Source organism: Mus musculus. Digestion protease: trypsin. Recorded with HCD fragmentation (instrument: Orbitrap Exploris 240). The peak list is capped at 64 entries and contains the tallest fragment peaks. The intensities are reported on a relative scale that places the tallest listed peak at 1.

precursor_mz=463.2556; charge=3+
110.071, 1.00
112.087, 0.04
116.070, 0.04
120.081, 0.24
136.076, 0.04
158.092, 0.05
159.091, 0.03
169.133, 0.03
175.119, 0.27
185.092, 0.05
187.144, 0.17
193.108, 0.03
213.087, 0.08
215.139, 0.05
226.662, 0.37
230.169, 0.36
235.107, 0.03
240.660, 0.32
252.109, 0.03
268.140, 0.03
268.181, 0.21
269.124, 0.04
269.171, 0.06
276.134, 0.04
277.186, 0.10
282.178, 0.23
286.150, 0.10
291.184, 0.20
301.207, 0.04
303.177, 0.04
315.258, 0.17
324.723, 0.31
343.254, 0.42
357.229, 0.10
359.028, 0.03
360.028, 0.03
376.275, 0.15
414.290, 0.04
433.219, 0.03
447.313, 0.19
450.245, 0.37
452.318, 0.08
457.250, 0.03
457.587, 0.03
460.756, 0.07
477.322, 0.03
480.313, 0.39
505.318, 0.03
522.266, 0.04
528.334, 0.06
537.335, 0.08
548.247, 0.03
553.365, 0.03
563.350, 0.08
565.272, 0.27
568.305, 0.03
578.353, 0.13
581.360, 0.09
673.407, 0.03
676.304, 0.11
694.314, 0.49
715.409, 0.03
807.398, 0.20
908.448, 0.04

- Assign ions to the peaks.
  110.071 (imm H); 694.314 (y5); 343.254 (b1); 480.313 (b2); 450.245 (y3); 230.169 (whole tag); 240.660 (b2 2+); 175.119 (y1); 565.272 (y4); 120.081 (imm F); 282.178 (b3-H2O 2+); 807.398 (y6); 291.184 (b3 2+); 187.144 (internal TL-CO); 315.258 (a1); 676.304 (y5-H2O); 286.150 (y2-NH3); 581.360 (b3); 452.318 (a2); 563.350 (b3-H2O); 460.756 (b6-H2O 2+); 158.092 (y1-NH3); 215.139 (internal TL); 908.448 (y7); 303.177 (y2); 112.087 (imm R-NH3); 276.134 (internal FQ); 457.587 (parent-H2O 3+ iso1); 457.250 (parent-H2O 3+); 553.365 (a3); 433.219 (y3-NH3); 548.247 (y4-NH3)

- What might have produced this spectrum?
  [TMT6plex]-IHTLEDFQR
Confidence: very high

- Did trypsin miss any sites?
  Zero.